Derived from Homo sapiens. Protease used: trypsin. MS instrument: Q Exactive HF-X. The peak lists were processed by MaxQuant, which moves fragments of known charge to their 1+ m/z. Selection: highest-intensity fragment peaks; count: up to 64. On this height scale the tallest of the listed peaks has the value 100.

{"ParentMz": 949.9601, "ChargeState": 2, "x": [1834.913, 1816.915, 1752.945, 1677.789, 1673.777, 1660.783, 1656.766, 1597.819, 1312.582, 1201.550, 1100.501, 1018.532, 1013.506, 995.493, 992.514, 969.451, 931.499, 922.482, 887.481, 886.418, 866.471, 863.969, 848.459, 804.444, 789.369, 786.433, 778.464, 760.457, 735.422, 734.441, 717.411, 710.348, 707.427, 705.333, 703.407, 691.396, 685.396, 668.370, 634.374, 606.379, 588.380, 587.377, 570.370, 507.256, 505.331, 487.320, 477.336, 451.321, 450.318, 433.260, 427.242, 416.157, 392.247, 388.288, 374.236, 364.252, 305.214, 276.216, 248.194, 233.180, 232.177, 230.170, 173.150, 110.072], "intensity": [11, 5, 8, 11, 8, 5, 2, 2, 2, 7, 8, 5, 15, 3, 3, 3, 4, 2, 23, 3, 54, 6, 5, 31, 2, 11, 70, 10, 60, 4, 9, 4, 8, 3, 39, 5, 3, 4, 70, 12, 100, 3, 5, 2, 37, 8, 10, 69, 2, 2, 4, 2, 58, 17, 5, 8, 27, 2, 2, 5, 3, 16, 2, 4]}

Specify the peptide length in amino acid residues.
10 residues long.

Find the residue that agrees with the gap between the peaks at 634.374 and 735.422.
Gap 101.048: threonine (T), residue mass 101.048.

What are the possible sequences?
(tmtpro)-SLETC(triox)M(ox)YDHK(tmtpro)
P(correct): 0.90

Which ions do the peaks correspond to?
110.072 [imm H], 305.214 [whole tag], 364.252 [a1], 392.247 [b1], 416.157 [internal YDH], 451.321 [y1], 477.336 [a2], 487.320 [b2-H2O], 505.331 [b2], 507.256 [y5++], 570.370 [y2-H2O], 588.380 [y2], 606.379 [a3], 634.374 [b3], 685.396 [y3-H2O], 703.407 [y3], 707.427 [a4], 717.411 [b4-H2O], 735.422 [b4], 848.459 [y4-H2O], 866.471 [y4], 886.418 [b5], 969.451 [b6-CH4SO], 995.493 [y5-H2O], 1013.506 [y5], 1100.501 [y6-CH4SO], 1201.550 [y7-CH4SO]

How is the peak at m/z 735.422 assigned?
The identity of the m/z 735.422 peak is b4: the first 4 residues (SLET), charge 1+.